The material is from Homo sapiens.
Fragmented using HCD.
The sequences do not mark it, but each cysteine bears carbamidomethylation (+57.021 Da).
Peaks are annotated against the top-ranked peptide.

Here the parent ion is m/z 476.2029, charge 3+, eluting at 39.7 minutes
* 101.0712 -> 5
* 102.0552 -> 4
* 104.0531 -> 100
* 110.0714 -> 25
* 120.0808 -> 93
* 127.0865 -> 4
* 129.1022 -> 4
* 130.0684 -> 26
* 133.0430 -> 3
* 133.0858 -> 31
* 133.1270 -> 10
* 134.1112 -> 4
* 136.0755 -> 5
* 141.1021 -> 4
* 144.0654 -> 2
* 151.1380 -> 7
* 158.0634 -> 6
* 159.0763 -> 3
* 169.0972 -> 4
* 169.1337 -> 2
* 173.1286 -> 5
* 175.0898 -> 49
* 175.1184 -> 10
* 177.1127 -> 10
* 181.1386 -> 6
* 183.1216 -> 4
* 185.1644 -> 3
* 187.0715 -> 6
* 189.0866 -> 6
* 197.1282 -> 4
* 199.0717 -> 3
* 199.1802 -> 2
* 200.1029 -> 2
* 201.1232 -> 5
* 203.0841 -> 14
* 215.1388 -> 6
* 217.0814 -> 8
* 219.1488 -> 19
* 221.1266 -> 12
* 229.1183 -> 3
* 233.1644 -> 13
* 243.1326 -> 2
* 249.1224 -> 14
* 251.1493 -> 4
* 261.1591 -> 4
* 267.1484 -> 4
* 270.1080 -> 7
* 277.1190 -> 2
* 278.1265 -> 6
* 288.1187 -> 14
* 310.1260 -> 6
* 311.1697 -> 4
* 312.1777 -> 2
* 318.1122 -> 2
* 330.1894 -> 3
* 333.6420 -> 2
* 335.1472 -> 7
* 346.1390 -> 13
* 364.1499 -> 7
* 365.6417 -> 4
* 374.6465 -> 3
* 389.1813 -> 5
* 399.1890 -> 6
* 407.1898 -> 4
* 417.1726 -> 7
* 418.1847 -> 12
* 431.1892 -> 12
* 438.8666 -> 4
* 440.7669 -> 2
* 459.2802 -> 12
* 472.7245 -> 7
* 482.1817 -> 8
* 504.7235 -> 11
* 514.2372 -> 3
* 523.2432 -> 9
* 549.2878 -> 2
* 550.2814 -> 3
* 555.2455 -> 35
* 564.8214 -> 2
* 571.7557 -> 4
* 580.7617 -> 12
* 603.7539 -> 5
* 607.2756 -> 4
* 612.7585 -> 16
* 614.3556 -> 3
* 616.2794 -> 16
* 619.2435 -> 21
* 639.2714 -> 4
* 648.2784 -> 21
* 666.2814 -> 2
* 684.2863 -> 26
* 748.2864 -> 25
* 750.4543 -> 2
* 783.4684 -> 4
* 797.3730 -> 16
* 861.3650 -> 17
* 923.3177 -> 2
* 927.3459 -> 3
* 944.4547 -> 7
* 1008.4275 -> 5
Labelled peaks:
104.0531,imm. M
120.0808,imm. F
175.0898,a2
555.2455,y8^2+
684.2863,y5-64
110.0714,imm. H
748.2864,y5
648.2784,y10^2+
619.2435,y4
861.3650,y6
797.3730,y6-64
612.7585,y9^2+
616.2794,y10-64^2+
288.1187,internal ADT
203.0841,b2
249.1224,internal TF
346.1390,internal DTF-18
233.1644,internal FL-28
580.7617,y9-64^2+
431.1892,y6^2+
418.1847,y3-64
221.1266,internal TF-28
504.7235,y7^2+
175.1184,y1
523.2432,y8-64^2+
482.1817,y3
217.0814,internal DT
270.1080,internal ADT-18
472.7245,y7-64^2+
364.1499,internal DTF
335.1472,y2
310.1260,y4^2+
189.0866,internal DT-28
278.1265,y4-64^2+
215.1388,internal LE-28
399.1890,y6-64^2+
187.0715,internal AD
603.7539,y9-18^2+
1008.4275,y7
102.0552,imm. E
365.6417,y5-18^2+
261.1591,internal FL
639.2714,y10-18^2+
159.0763,internal AD-28
374.6465,y5^2+
199.0717,internal DT-18
133.0430,imm. C(cam)
243.1326,internal LE
318.1122,b3
Leading candidate: MADTFLEHM[Oxidation]CR, probability 99%
Modified residues: oxidation on M9 | Precursor error: +2.1 ppm | Neutral mass: 1425.587 Da